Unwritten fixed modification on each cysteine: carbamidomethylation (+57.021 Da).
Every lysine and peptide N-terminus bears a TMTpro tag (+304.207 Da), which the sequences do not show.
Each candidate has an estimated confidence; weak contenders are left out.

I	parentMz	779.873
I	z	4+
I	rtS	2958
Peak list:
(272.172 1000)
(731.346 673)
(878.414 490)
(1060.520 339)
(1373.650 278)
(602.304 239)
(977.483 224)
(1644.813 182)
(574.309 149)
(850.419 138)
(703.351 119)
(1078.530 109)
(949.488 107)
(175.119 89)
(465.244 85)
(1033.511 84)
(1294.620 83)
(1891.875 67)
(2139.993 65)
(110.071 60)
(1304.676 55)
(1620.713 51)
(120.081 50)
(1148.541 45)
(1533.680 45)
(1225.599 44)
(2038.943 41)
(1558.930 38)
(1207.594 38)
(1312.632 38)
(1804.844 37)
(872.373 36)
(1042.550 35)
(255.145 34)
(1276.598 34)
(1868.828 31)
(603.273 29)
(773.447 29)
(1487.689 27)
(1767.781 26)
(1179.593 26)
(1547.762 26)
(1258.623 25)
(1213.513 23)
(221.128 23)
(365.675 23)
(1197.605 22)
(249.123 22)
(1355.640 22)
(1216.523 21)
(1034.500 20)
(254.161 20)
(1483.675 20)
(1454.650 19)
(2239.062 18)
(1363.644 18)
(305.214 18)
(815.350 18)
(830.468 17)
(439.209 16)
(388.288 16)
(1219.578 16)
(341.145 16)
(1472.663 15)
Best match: CHEFVTFSCPGADKGPDTDDPR (99%)
Modified residues: only the fixed ones; Formula: C121[13C]14H204N32[15N]4O44S2; Explained intensity: 84%; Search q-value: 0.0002; Protein: Protein kinase C alpha type (Prkca, P05696); Location: 78-99; Order not shown by the fragments: G11-D13, P16-D17, T18-D20
Fragment annotation: 175.119 is y1 +R | 272.172 is y2 +P | 603.273 is y5 +TDD | 815.350 is y7 +PD | 872.373 is y8 +G | 1304.676 is y9 +K | 1547.762 is y12 +GAD | 1644.813 is y13 +P | 1804.844 is y14 +C | 1891.875 is y15 +S | 2038.943 is y16 +F | 2139.993 is y17 +T | 2239.062 is y18 +V | 465.244 is b1 +C | 602.304 is b2 +H | 731.346 is b3 +E | 878.414 is b4 +F | 977.483 is b5 +V | 1078.530 is b6 +T | 1225.599 is b7 +F | 1312.632 is b8 +S | 1472.663 is b9 +C | 254.161 is y2-H2O | 255.145 is y2-NH3 | 1060.520 is b6-H2O | 1207.594 is b7-H2O | 1294.620 is b8-H2O | 1454.650 is b9-H2O | 574.309 is a2 | 703.351 is a3 | 850.419 is a4 | 949.488 is a5 | 1197.605 is a7 | 221.128 is internal TF-CO | 249.123 is internal TF | 341.145 is internal PGAD | 773.447 is internal PGADK | 830.468 is internal PGADKG | 110.071 is H immonium | 120.081 is F immonium | 305.214 is cleaved tag

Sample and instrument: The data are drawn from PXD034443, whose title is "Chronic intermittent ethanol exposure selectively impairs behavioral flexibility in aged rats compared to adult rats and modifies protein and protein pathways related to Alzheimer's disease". The sample was obtained from Rattus norvegicus. Sample details: material: hippocampus; time: aged (70 weeks old at start); tmt mix: ethanol gavage and water gavage rats; fraction: 21. Protein digestion was performed with trypsin. Mass spectrometer used: Q Exactive HF.